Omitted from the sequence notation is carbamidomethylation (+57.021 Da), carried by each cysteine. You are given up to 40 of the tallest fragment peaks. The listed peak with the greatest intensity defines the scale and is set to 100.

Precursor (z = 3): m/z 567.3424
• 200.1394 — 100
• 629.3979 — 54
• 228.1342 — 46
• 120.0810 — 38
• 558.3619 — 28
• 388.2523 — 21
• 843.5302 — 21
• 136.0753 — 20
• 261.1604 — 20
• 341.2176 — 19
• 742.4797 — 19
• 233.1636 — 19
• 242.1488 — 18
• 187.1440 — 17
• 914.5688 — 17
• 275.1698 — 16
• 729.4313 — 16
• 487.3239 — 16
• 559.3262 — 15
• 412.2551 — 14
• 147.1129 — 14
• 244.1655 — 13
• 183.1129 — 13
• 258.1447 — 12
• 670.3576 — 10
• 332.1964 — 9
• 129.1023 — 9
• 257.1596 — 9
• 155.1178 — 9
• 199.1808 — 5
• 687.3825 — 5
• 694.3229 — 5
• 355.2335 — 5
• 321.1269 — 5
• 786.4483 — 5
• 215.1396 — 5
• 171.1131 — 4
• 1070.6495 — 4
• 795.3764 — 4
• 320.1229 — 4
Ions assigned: 147.1129 = y1 +K; 275.1698 = y2 +Q; 388.2523 = y3 +I; 487.3239 = y4 +V; 244.1655 = y4 2+; 558.3619 = y5 +A; 629.3979 = y6 +A; 742.4797 = y7 +L; 843.5302 = y8 +T; 914.5688 = y9 +A; 1070.6495 = y11 +GV; 228.1342 = b2 +NI; 341.2176 = b3 +L; 559.3262 = b5 +FA; 687.3825 = b7 +AG; 786.4483 = b8 +V; 129.1023 = y1-H2O; 257.1596 = y2-H2O; 258.1447 = y2-NH3; 670.3576 = b7-NH3; 200.1394 = a2; 171.1131 = int(VA); 187.1440 = int(TL-CO); 215.1396 = int(TL); 233.1636 = int(LF-CO); 242.1488 = int(IQ); 261.1604 = int(LF); 332.1964 = int(LFA); 355.2335 = int(LAAV); 412.2551 = int(AVIQ); 120.0810 = imm(F)
What it could be: {"NILFAAGVATLAAVIQK": "99%"}
Chemical formula: C79H134N20O21; Precursor error: +1.3 ppm; Intensity explained: 88%; Bonds covered: 14 of 16; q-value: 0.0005; From protein: Mitochondrial cytochrome c oxidase subunit VIc/VIIs domain-containing protein (PSYICH_LOCUS12543, A0A9P0D9A0); Taxon: Psylliodes chrysocephalus; Observed mass: 1699.005 Da

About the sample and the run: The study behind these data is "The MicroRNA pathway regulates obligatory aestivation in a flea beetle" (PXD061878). The origin of the sample is Psylliodes chrysocephalus. Cleaved with trypsin. Instrument = Q Exactive; fragmentation = HCD.